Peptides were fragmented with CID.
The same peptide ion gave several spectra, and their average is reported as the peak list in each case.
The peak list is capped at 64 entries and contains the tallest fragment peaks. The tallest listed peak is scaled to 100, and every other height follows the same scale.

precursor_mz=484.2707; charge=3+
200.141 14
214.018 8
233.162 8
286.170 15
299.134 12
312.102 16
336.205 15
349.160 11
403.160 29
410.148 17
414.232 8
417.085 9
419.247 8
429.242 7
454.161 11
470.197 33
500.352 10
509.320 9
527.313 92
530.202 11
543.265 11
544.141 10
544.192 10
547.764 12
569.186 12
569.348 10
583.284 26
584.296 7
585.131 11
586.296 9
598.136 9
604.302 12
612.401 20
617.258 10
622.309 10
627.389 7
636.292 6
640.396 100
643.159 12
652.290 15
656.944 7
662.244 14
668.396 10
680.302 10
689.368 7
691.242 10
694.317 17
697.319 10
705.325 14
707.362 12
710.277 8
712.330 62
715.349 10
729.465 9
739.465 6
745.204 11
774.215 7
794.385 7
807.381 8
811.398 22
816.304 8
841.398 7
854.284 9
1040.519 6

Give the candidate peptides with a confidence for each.
KAVIDIVELC(cam)YK
Match probability: 99%
Could also be: none in contention

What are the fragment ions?
640.40 b(6)+; 527.31 b(5)+; 712.33 y(5)+; 470.20 y(3)+; 403.16 internal ELC(cam); 583.28 y(4)+; 811.40 y(6)+; 612.40 a(6)+; 694.32 y(5)-H2O+; 200.14 b(2)+; 584.30 y(4)+ isotope; 739.47 b(7)+

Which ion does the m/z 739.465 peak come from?
The signal at m/z 739.465 corresponds to b(7)+, namely the first 7 residues (KAVIDIV), charge 1+.

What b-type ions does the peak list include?
b2, b5, b6 and b7.

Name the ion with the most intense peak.
At m/z 640.396 the ion is b(6)+, which denotes the first 6 residues (KAVIDI), charge 1+.

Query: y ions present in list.
y3, y4, y5 and y6.